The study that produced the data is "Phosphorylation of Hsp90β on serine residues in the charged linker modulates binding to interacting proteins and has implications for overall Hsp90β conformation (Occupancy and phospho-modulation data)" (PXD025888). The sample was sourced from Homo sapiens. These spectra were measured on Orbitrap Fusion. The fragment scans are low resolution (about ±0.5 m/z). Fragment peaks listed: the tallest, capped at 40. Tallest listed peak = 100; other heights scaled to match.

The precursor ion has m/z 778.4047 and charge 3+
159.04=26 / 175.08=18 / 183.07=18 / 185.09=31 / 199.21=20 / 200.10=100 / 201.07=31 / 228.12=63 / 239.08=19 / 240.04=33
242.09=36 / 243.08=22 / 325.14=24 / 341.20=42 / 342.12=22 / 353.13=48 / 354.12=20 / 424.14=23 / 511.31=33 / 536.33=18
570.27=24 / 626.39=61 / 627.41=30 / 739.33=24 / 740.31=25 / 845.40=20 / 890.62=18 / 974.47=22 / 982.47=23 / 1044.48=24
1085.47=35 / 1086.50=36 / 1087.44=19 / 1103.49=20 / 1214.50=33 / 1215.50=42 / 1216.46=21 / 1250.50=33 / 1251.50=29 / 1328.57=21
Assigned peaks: no ion series assigned
First choice: no confident match
Precursor neutral mass: 2332.192 Da